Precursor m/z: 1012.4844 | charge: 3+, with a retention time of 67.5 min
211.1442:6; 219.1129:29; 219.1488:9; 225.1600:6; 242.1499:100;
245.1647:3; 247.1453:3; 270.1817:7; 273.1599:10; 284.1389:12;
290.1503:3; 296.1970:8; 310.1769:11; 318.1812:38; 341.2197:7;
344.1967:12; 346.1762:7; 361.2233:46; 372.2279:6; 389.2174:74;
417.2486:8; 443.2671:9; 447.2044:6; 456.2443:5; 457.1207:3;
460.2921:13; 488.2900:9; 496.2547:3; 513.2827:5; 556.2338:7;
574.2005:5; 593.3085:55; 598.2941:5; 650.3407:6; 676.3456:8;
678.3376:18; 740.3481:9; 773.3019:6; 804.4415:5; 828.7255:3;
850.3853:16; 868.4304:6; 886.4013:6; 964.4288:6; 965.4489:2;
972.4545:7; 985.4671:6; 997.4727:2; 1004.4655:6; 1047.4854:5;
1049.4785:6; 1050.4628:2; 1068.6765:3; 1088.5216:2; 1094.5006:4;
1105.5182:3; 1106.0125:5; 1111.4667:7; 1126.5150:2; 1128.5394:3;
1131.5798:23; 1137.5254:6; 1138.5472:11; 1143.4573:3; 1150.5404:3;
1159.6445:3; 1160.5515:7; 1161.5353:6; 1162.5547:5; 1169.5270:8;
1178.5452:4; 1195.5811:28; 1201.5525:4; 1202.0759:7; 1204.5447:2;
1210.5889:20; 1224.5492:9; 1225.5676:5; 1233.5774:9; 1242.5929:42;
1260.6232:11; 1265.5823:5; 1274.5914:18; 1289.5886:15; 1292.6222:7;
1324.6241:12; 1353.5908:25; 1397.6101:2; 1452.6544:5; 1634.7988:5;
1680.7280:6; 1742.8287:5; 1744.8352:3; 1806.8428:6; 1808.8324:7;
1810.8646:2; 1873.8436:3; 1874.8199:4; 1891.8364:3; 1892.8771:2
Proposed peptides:
- AVAFVPISGWHGDNM[+15.9949]IEPTEKM[+15.9949]PWYK - 0.99
Monoisotopic mass: 3034.4357 Da; Error: -1.4 ppm; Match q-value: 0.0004; Order not fixed by the main ion series: A1-A3, P6-I7, S8-W10, H11-I16, P18-T19, Y25-K26
Labelled peaks: 242.1499 b3, 310.1769 y2, 318.1812 int VAF, 344.1967 int FVP, 361.2233 a4, 389.2174 b4, 417.2486 int VAFV, 447.2044 int PWY, 456.2443 int PTEK, 460.2921 a5, 488.2900 b5, 496.2547 y3, 593.3085 y4, 598.2941 y9^2, 676.3456 y5-CH4SO, 678.3376 int PISGWH, 740.3481 y5, 804.4415 y6-CH4SO, 868.4304 y6, 972.4545 y16-CH4SO^2, 997.4727 y7, 1004.4655 y16^2, 1131.5798 y9-CH4SO, 1137.5254 y19-CH4SO^2, 1169.5270 y19^2, 1178.5452 y9-NH3, 1195.5811 y9, 1242.5929 y21-CH4SO^2, 1260.6232 y10-CH4SO, 1265.5823 y21-H2O^2, 1274.5914 y21^2, 1324.6241 y10, 1634.7988 y13-CH4SO, 1806.8428 y15-CH4SO

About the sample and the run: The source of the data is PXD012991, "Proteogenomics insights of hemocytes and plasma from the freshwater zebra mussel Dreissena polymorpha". The sample comes from Dreissena polymorpha. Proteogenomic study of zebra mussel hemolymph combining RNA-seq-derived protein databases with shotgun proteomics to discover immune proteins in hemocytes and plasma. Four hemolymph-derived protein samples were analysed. Proteins run briefly into SDS-PAGE, excised as a single band, trypsin digested; peptides analysed by LC-MS/MS on a Q Exactive HF. Peptides were generated by digestion with trypsin.